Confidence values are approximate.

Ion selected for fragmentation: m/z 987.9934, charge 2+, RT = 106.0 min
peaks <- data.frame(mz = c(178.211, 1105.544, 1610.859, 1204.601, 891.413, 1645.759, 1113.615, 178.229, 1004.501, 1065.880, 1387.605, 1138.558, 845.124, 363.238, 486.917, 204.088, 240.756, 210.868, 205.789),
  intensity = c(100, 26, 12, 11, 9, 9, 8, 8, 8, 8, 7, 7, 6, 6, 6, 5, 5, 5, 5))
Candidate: LTDPTGWVTIDENTGSIR
ID confidence: possible
Observed mass: 1973.972 Da
Assignments:
891.413 → y8+
1004.501 → y9+
1105.544 → y10+
1204.601 → y11+

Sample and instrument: The material is from Macaca mulatta. Recorded for this sample: material: depleted plasma; health: cortical injury of primary motor cortex; time: 14 days after injury (before second infusion). The peptides come from proteins digested with trypsin. Instrument = Orbitrap Fusion Lumos; fragmentation = HCD.